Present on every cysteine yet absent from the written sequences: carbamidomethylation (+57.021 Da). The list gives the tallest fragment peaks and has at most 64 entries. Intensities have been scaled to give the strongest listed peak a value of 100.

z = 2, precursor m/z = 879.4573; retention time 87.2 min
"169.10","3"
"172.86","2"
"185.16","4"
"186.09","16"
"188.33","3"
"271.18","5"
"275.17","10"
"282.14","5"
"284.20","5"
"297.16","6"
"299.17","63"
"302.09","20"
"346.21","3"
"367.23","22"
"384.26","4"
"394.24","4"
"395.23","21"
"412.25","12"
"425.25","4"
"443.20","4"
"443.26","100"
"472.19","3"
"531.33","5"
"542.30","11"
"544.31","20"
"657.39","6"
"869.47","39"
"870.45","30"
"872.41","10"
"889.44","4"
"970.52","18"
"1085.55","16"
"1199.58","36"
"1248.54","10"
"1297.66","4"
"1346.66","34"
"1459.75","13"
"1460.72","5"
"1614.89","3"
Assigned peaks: 443.26 -> y4 | 299.17 -> b3 | 869.47 -> y8 | 1199.58 -> y11 | 1346.66 -> y12 | 870.45 -> prec-H2O++ | 395.23 -> b4-NH3 | 544.31 -> y5 | 970.52 -> y9 | 186.09 -> b2 | 1085.55 -> y10 | 1459.75 -> y13 | 412.25 -> b4 | 542.30 -> b5-NH3 | 872.41 -> b8-NH3 | 275.17 -> y2 | 657.39 -> y6 | 297.16 -> internal-PAQ | 282.14 -> b3-NH3 | 284.20 -> internal-GLL | 271.18 -> a3 | 1297.66 -> b12-H2O | 394.24 -> b4-H2O | 384.26 -> a4 | 425.25 -> y4-H2O | 889.44 -> b8 | 346.21 -> y3 | 169.10 -> internal-PA
Candidate: QGLLFNDTPDLTPAQK
Assignment confidence: very high
Modifications: none; Chemical formula: C78H124N20O26; Calculated monoisotopic mass: 1756.8996 Da; Share of listed intensity explained: 86%; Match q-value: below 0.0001; Source protein: Malolactic enzyme (BSQ49_00010, A0A3S6QLT8); Location: 327-342; Residues whose order the peaks leave open: Q1-G2, P9-D10, Q15-K16

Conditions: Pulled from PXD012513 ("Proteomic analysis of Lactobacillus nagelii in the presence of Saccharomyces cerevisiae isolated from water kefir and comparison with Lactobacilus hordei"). The protease here was trypsin. The instrument was Q Exactive HF, and the fragmentation method was HCD.